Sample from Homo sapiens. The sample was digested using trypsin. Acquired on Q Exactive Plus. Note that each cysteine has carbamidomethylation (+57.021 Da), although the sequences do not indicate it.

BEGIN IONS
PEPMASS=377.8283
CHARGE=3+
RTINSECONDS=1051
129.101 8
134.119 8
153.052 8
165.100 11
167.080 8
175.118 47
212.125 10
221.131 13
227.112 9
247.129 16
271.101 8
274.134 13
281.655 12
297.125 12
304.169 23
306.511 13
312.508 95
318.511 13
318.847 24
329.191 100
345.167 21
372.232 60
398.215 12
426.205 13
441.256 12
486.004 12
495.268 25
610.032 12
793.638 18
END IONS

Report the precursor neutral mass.
Applying (m/z − 1.00728) × 3 yields 1130.463 Da.

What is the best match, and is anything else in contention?
SRKS[Phospho]PS[Phospho]PGR - fairly high

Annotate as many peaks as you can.
* 329.191 = y_3
* 372.232 = b_3
* 175.118 = y_1
* 495.268 = y_5-H3PO4
* 345.167 = precursor-H3PO4³⁺
* 221.131 = b_4-H3PO4²⁺
* 441.256 = b_4-H3PO4
* 297.125 = y_5²⁺
* 398.215 = y_4-H3PO4
* 165.100 = y_3²⁺
* 227.112 = b_2-NH3

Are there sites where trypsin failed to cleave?
2, after R2 and K3.

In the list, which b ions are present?
b3.

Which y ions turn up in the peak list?
y1, y3 and y5.

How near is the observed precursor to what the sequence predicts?
m/z (calc) = 377.8284; error = -0.4 ppm.